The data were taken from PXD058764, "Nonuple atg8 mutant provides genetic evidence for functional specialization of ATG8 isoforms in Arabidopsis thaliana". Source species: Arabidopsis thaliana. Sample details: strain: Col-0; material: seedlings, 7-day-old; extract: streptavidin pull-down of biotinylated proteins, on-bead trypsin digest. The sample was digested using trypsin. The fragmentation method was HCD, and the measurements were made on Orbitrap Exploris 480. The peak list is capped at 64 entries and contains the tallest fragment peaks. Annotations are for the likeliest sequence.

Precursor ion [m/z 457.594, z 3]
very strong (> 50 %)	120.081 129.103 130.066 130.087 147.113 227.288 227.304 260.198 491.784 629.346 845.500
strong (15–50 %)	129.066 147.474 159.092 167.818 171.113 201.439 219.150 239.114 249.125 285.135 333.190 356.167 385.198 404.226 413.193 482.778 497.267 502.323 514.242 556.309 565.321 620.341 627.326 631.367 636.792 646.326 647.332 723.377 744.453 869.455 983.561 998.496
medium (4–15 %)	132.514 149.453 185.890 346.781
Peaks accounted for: 147.113 y(1); 260.198 y(2); 629.346 y(11)²⁺; 845.500 y(7); 120.081 imm F; 129.103 y(1)-H2O; 491.784 y(8)²⁺; 130.087 y(1)-NH3; 482.778 y(8)-H2O²⁺; 565.321 y(9)²⁺; 869.455 b(8); 620.341 y(11)-H2O²⁺; 171.113 b(2); 285.135 FH internal; 413.193 GAFH internal; 744.453 y(6); 502.323 y(4); 556.309 y(9)-H2O²⁺; 631.367 y(5); 627.326 b(6); 129.066 GA internal; 239.114 HT internal
Sequences that fit:
#1 IGAFHTLELELK	50%
#2 IGAFHTLEIELK	50%
I/L variants: identical fragment masses.
Measured neutral mass: 1369.760 Da